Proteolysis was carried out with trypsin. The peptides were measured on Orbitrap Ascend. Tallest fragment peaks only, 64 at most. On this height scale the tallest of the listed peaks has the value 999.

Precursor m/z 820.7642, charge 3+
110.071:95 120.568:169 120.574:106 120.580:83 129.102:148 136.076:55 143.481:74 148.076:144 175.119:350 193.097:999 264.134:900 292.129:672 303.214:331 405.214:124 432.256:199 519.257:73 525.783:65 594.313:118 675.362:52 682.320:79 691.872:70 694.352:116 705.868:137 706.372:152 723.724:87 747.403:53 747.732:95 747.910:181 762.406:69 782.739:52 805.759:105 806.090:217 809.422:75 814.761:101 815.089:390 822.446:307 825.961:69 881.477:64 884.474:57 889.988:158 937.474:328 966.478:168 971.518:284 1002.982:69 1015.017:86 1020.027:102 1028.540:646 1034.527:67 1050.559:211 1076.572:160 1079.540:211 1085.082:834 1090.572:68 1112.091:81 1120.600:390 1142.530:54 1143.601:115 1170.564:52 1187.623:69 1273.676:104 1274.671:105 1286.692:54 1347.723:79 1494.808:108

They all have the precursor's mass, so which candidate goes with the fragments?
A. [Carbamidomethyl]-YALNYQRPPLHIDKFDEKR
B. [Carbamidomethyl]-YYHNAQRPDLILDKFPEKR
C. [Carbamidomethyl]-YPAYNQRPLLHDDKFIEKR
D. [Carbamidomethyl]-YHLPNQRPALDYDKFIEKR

Select A ([Carbamidomethyl]-YALNYQRPPLHIDKFDEKR). Matched fragment ions of the b and y series: 28 for A, 8 for B, 13 for C and 13 for D.

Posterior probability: 0.85
Marked peaks: 110.071 -> imm H | 136.076 -> imm Y | 175.119 -> y1 | 193.097 -> a1 | 264.134 -> a2 | 292.129 -> b2 | 303.214 -> y2 | 405.214 -> b3 | 432.256 -> y3 | 519.257 -> b4 | 525.783 -> y8 2+ | 594.313 -> y9 2+ | 682.320 -> b5 | 694.352 -> y5 | 705.868 -> b11 2+ | 706.372 -> b11 2+ 13C | 723.724 -> y17 3+ | 747.403 -> y18 3+ | 747.732 -> y18 3+ 13C | 747.910 -> y12 2+ | 762.406 -> b12 2+ | 814.761 -> prec-H2O 3+ | 815.089 -> prec-NH3 3+ | 822.446 -> y6 | 825.961 -> y13 2+ | 881.477 -> y14-NH3 2+ | 889.988 -> y14 2+ | 937.474 -> y7 | 966.478 -> b7 | 971.518 -> y15 2+ | 1015.017 -> b16 2+ | 1020.027 -> y16-NH3 2+ | 1028.540 -> y16 2+ | 1050.559 -> y8 | 1076.572 -> y17-NH3 2+ | 1079.540 -> b17 2+ | 1085.082 -> y17 2+ | 1112.091 -> y18-NH3 2+ | 1120.600 -> y18 2+ | 1187.623 -> y9 | 1273.676 -> b10 | 1274.671 -> b10 13C | 1494.808 -> y12